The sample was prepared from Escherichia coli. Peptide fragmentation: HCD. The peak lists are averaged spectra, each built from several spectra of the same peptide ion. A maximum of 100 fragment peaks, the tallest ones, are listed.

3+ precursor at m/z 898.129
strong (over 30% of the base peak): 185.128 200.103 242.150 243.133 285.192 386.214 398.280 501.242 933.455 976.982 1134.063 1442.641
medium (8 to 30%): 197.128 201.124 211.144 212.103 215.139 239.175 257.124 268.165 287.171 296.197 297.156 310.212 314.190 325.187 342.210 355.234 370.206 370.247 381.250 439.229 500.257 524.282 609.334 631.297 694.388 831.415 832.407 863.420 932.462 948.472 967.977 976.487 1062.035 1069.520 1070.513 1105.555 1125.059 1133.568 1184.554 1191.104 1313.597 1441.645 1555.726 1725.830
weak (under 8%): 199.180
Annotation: 386.214 (y4); 500.257 (y5 +N); 631.297 (y6 +M); 831.415 (y8 +SL); 932.462 (y9 +T); 1069.520 (y10 +H); 1184.554 (y11 +N[+0.9840]); 1313.597 (y12 +E); 1442.641 (y13 +E); 1555.726 (y14 +I); 1725.830 (y16 +GL); 863.420 (y16(2+)); 948.472 (y18(2+) +GL); 976.982 (y19(2+) +G); 1062.035 (y21(2+) +GI); 1105.555 (y22(2+) +S); 1134.063 (y23(2+) +G); 242.150 (b3 +IGA); 967.977 (y19-H2O(2+)); 1125.059 (y23-H2O(2+)); 609.334 (b8-H2O); 185.128 (internal AI); 200.103 (internal GAA); 201.124 (internal SL); 212.103 (internal GGP); 215.139 (internal IE-CO); 243.133 (internal IE); 439.229 (internal HTSL); 933.455 (y9 iso1); 1070.513 (y10 iso1)
Top candidate: IGAAIGSGIGGLGLIEEN[+0.9840]HTSLMNGGPR - 0.60 / IGAAIGSGIGGLGLIEENHTSLMN[+0.9840]GGPR - 0.40
The doubt is over which residue is modified.
Protein match: 3-oxoacyl-[acyl-carrier-protein] synthase 2 (fabF, P0AAI5); Location: 101-128; Organism: Escherichia coli